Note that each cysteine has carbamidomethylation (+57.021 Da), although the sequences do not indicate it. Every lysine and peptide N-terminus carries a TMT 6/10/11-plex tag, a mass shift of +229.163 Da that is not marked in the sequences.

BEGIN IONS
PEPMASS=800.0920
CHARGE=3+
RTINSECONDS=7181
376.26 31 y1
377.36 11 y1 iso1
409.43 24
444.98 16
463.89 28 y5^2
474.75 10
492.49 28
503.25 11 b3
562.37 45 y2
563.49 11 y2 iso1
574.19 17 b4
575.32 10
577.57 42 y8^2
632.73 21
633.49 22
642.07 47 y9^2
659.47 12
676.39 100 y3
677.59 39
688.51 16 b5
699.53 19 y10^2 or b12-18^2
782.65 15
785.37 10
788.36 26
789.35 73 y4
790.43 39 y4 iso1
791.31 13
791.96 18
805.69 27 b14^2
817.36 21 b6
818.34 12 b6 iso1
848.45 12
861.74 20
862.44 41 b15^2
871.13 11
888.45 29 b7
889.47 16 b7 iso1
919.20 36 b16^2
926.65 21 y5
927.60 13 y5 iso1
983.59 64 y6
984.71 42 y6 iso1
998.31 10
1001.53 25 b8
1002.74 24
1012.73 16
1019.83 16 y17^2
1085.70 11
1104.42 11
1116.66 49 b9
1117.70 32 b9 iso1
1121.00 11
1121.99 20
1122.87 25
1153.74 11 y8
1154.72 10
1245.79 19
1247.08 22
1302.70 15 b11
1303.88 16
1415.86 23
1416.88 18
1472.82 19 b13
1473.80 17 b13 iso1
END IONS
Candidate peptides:
1. MAAANEALDEGIGHLNWK, 99%
PTMs: only the fixed ones; Precursor mass error: +1.0 ppm; Explained intensity: 65%; Cleavages seen: 16 of 17; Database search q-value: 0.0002; Residues whose order the peaks leave open: none

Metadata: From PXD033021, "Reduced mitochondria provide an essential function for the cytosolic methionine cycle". The sample derives from Paratrimastix pyriformis. Sample conditions: material: cells; tmt channels: differential centrifugation subcellular fractions (LOPIT). Protease for the digest: trypsin. The instrument in this experiment was Orbitrap Fusion; ions were fragmented by CID. Fragment m/z values are accurate only to about 0.5.